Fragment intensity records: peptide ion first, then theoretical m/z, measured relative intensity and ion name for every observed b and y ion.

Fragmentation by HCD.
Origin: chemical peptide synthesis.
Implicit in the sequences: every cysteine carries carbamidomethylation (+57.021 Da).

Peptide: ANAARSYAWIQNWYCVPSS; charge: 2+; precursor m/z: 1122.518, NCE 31
[106.050, 0.01] <y1>
[186.087, 0.01] <b2>
[193.082, 0.05] <y2>
[257.124, 0.01] <b3>
[290.135, 1.00] <y3>
[389.203, 0.10] <y4>
[484.263, 0.03] <b5>
[549.234, 0.01] <y5>
[552.783, 0.01] <b10^2>
[571.295, 0.01] <b6>
[616.812, 0.03] <b11^2>
[673.834, 0.08] <b12^2>
[712.297, 0.01] <y6>
[734.358, 0.08] <b7>
[766.873, 0.17] <b13^2>
[805.395, 0.16] <b8>
[848.405, 0.05] <b14^2>
[928.420, 0.03] <b15^2>
[991.474, 0.22] <b9>
[1104.558, 0.26] <b10>
[1232.617, 0.14] <b11>
[1346.660, 0.11] <b12>
[1532.739, 0.05] <b13>
[1695.803, 0.01] <b14>
[1855.833, 0.01] <b15>
[1954.902, 0.01] <b16>

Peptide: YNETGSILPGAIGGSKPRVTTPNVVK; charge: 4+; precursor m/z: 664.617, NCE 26
[147.113, 0.15] <y1>
[173.128, 0.05] <y3^2>
[246.181, 0.06] <y2>
[278.114, 0.26] <b2>
[407.156, 0.11] <b3>
[593.348, 0.67] <y18^3>
[631.042, 0.14] <y19^3>
[633.343, 0.08] <b19^3>
[697.748, 0.04] <y21^3>
[716.755, 0.09] <y22^3>
[720.420, 0.27] <y14^2>
[750.437, 0.17] <y23^3>
[765.341, 0.04] <b7>
[776.962, 0.09] <y15^2>
[793.452, 0.05] <y24^3>
[812.481, 0.04] <y16^2>
[840.991, 0.12] <y17^2>
[878.425, 0.08] <b8>
[889.518, 1.00] <y18^2>
[946.060, 0.10] <y19^2>
[1074.629, 0.03] <y22^2>
[1103.537, 0.04] <b11>

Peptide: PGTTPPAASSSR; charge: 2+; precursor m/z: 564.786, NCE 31
[155.081, 0.18] <b2>
[175.119, 0.03] <y1>
[256.129, 0.18] <b3>
[357.177, 0.23] <b4>
[386.701, 0.44] <y8^2>
[437.225, 0.04] <y9^2>
[507.252, 0.05] <y5>
[675.342, 0.18] <y7>
[772.395, 1.00] <y8>
[873.442, 0.14] <y9>
[1031.512, 0.11] <y11>

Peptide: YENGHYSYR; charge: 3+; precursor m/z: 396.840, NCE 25
[175.119, 0.34] <y1>
[293.113, 0.25] <b2>
[338.182, 0.12] <y2>
[363.172, 0.47] <y5^2>
[391.683, 0.29] <y6^2>
[425.214, 0.54] <y3>
[448.704, 1.00] <y7^2>
[513.225, 0.81] <y8^2>
[588.278, 0.77] <y4>
[601.237, 0.08] <b5>
[725.337, 0.09] <y5>
[782.358, 0.12] <y6>

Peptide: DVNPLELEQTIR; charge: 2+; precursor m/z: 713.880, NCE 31
[175.119, 0.11] <y1>
[215.103, 0.30] <b2>
[288.203, 0.05] <y2>
[329.146, 0.17] <b3>
[389.251, 0.09] <y3>
[426.198, 0.08] <b4>
[501.285, 0.02] <y8^2>
[517.309, 0.17] <y4>
[539.282, 0.03] <b5>
[549.811, 0.46] <y9^2>
[606.833, 0.07] <y10^2>
[646.352, 0.33] <y5>
[668.325, 0.03] <b6>
[759.436, 0.50] <y6>
[781.409, 0.02] <b7>
[888.479, 0.67] <y7>
[910.452, 0.01] <b8>
[1001.563, 0.25] <y8>
[1098.615, 1.00] <y9>
[1212.658, 0.14] <y10>

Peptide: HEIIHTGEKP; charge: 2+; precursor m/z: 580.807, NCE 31
[116.071, 0.15] <y1>
[244.166, 0.11] <y2>
[267.109, 0.41] <b2>
[315.672, 0.04] <b5^2>
[366.195, 0.04] <b6^2>
[380.193, 0.16] <b3>
[394.706, 0.06] <b7^2>
[430.230, 0.03] <y4>
[459.227, 0.38] <b8^2>
[493.277, 0.15] <b4>
[512.277, 0.02] <y9^2>
[523.275, 1.00] <b9^2>
[531.277, 0.06] <y5>
[630.336, 0.11] <b5>
[668.336, 0.07] <y6>
[731.383, 0.05] <b6>
[781.420, 0.07] <y7>
[788.405, 0.03] <b7>
[894.504, 0.14] <y8>
[917.448, 0.17] <b8>
[1023.547, 0.10] <y9>
[1045.542, 0.04] <b9>

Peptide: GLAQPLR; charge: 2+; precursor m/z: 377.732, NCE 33
[171.113, 0.40] <b2>
[175.119, 0.42] <y1>
[242.150, 0.09] <b3>
[385.256, 1.00] <y3>
[513.314, 0.29] <y4>
[584.352, 0.95] <y5>

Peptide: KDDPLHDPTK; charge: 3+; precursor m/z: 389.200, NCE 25
[147.113, 0.22] <y1>
[173.110, 0.01] <y3^2>
[244.129, 0.03] <b2>
[248.160, 0.10] <y2>
[299.153, 0.28] <y5^2>
[345.213, 1.00] <y3>
[353.680, 0.09] <b6^2>
[355.695, 0.02] <y6^2>
[359.156, 0.39] <b3>
[404.222, 0.81] <y7^2>
[411.193, 0.46] <b7^2>
[456.209, 0.11] <b4>
[459.719, 0.03] <b8^2>
[460.240, 0.24] <y4>
[461.735, 0.12] <y8^2>
[510.243, 0.13] <b9^2>
[519.249, 0.40] <y9^2>
[569.293, 0.18] <b5>
[597.299, 0.35] <y5>
[706.352, 0.02] <b6>
[710.383, 0.06] <y6>
[807.436, 0.04] <y7>
[821.379, 0.05] <b7>

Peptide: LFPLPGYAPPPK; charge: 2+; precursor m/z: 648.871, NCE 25
[147.113, 0.01] <y1>
[244.166, 0.01] <y2>
[261.160, 0.24] <b2>
[341.218, 0.01] <y3>
[358.213, 0.15] <b3>
[413.727, 0.82] <y8^2>
[438.271, 0.15] <y4>
[470.269, 0.04] <y9^2>
[471.297, 0.06] <b4>
[509.308, 0.02] <y5>
[518.795, 0.92] <y10^2>
[568.349, 0.01] <b5>
[592.329, 0.10] <y11^2>
[625.371, 0.01] <b6>
[672.372, 0.01] <y6>
[729.393, 0.03] <y7>
[788.434, 0.01] <b7>
[826.446, 1.00] <y8>
[859.471, 0.01] <b8>
[939.530, 0.04] <y9>
[956.524, 0.01] <b9>
[1036.583, 0.40] <y10>
[1053.577, 0.01] <b10>
[1183.651, 0.01] <y11>

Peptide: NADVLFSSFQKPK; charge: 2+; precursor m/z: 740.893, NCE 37
[147.113, 0.05] <y1>
[186.087, 1.00] <b2>
[244.166, 0.28] <y2>
[301.114, 0.72] <b3>
[372.261, 0.21] <y3>
[400.183, 0.27] <b4>
[411.229, 0.01] <y7^2>
[484.764, 0.02] <y8^2>
[500.319, 0.06] <y4>
[513.267, 0.06] <b5>
[541.306, 0.01] <y9^2>
[647.388, 0.06] <y5>
[660.335, 0.02] <b6>
[734.420, 0.10] <y6>
[821.452, 0.27] <y7>
[968.520, 0.35] <y8>
[1081.604, 0.22] <y9>
[1180.672, 0.05] <y10>
[1295.699, 0.05] <y11>

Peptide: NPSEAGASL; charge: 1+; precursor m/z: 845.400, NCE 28
[212.103, 0.38] <b2>
[219.134, 0.09] <y2>
[290.171, 0.02] <y3>
[299.135, 0.12] <b3>
[347.193, 0.03] <y4>
[418.230, 0.14] <y5>
[428.178, 0.64] <b4>
[499.215, 0.87] <b5>
[547.272, 0.13] <y6>
[556.236, 0.53] <b6>
[627.273, 1.00] <b7>
[634.304, 0.08] <y7>
[714.305, 0.46] <b8>
[731.357, 0.56] <y8>

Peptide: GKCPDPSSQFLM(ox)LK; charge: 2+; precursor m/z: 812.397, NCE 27
[147.113, 0.06] <y1>
[186.124, 0.37] <b2>
[260.197, 0.10] <y2>
[346.154, 1.00] <b3>
[407.232, 0.10] <y3>
[520.316, 0.06] <y4>
[533.784, 0.07] <y9^2>
[558.234, 0.54] <b5>
[591.297, 0.04] <y10^2>
[639.824, 0.09] <y11^2>
[667.385, 0.06] <y5>
[682.802, 0.06] <b12^2>
[719.839, 1.00] <y12^2>
[739.344, 0.05] <b13^2>
[742.319, 0.01] <b7>
[783.886, 0.04] <y13^2>
[882.475, 0.08] <y7>
[957.409, 0.03] <b9>
[969.507, 0.01] <y8>
[1066.560, 0.82] <y9>
[1104.478, 0.02] <b10>
[1181.587, 0.06] <y10>
[1217.562, 0.06] <b11>
[1278.640, 0.97] <y11>
[1364.597, 0.04] <b12>
[1438.671, 0.08] <y12>
[1477.681, 0.02] <b13>

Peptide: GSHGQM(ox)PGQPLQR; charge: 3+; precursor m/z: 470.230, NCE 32
[175.119, 0.08] <y1>
[257.161, 0.16] <y4^2>
[282.120, 0.02] <b3>
[303.178, 0.05] <y2>
[307.621, 0.06] <b6^2>
[339.141, 0.02] <b4>
[356.148, 0.04] <b7^2>
[384.658, 0.13] <b8^2>
[398.227, 0.05] <y7^2>
[416.262, 0.06] <y3>
[448.688, 0.06] <b9^2>
[467.200, 0.08] <b5>
[513.314, 1.00] <y4>
[614.235, 0.30] <b6>
[641.373, 0.12] <y5>
[698.394, 0.06] <y6>
[768.309, 0.07] <b8>
[795.447, 0.14] <y7>
[896.368, 0.04] <b9>

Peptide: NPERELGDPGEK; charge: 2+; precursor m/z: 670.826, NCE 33
[147.113, 0.05] <y1>
[212.103, 0.01] <b2>
[276.155, 0.03] <y2>
[333.177, 0.05] <y3>
[341.146, 0.01] <b3>
[430.230, 1.00] <y4>
[456.215, 0.01] <b8^2>
[497.247, 0.01] <b4>
[500.757, 0.01] <y9^2>
[504.741, 0.01] <b9^2>
[533.252, 0.01] <b10^2>
[545.257, 0.01] <y5>
[565.278, 0.01] <y10^2>
[597.773, 0.01] <b11^2>
[602.278, 0.01] <y6>
[613.804, 0.02] <y11^2>
[626.289, 0.01] <b5>
[715.362, 0.01] <y7>
[739.373, 0.02] <b6>
[796.395, 0.01] <b7>
[844.405, 0.01] <y8>
[911.422, 0.77] <b8>
[1000.506, 0.01] <y9>
[1008.474, 0.01] <b9>
[1065.496, 0.02] <b10>
[1129.548, 0.01] <y10>
[1194.539, 0.02] <b11>
[1226.601, 0.01] <y11>